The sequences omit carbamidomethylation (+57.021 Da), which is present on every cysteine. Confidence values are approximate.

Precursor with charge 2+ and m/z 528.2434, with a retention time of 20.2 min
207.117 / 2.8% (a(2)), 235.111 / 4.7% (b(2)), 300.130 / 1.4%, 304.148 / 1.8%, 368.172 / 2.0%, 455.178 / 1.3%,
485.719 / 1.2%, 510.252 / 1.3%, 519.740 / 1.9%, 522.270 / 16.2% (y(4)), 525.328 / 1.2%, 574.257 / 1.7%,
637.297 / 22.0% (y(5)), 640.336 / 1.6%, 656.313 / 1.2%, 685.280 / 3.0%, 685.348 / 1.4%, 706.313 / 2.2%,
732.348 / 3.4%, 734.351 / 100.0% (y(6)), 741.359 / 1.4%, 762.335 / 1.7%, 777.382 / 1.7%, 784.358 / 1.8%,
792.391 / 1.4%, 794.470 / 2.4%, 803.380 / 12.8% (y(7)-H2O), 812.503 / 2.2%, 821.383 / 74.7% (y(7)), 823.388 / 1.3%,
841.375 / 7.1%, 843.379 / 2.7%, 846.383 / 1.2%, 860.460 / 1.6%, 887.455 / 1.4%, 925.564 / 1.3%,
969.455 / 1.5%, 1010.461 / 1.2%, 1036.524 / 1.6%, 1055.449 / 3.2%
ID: SFSPDFAER
Match confidence: firm
Modified residues: none
Mass error: +0.3 ppm
Matched intensity: 79%
Bonds covered: 4 of 8
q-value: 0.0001
Measured neutral mass: 1054.472 Da

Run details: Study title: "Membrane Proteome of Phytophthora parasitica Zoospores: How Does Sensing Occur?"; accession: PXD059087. Taxonomy: Phytophthora nicotianae. Proteolytic enzyme: trypsin. The data come from timsTOF Pro.